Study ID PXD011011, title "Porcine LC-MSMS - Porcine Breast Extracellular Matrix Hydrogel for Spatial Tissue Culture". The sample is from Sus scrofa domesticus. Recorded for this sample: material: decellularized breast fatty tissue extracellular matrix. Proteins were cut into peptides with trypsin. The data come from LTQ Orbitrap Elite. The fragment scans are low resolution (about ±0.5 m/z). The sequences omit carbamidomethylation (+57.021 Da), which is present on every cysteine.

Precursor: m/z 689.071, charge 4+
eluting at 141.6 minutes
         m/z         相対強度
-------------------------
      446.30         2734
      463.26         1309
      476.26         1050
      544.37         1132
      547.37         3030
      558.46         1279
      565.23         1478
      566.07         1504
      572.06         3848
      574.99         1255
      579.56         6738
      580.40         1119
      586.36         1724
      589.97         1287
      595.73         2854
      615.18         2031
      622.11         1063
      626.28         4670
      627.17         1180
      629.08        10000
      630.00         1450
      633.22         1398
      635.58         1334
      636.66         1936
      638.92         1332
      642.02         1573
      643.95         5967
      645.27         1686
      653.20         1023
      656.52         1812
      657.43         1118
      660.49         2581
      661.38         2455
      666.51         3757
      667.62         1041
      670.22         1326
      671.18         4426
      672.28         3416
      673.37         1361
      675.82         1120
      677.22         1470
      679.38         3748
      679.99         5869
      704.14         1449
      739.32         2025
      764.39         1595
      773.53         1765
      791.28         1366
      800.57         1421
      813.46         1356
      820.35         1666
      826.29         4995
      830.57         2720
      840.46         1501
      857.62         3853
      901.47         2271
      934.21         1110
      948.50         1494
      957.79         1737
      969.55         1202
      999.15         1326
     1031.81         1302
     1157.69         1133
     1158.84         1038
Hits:
  RGSIHDFPNFDPSQDAETLYNAMK (0.99)
Modified residues: none; Theoretical neutral mass: 2752.2551 Da; Neutral mass: 2752.255 Da; Order taken from the database: R1-D6, P8-F10, P12-D15, N21-A22, M23-K24
Fragment ions: 463.26 -> y4; 626.28 -> y5; 739.32 -> y6; 840.46 -> y7; 969.55 -> y8; 666.51 -> b6; 813.46 -> b7; 586.36 -> b10 2+; 643.95 -> b11 2+; 857.62 -> b15 2+; 572.06 -> b15 3+; 826.29 -> b22 3+; 627.17 -> y5 isotope; 667.62 -> b6 isotope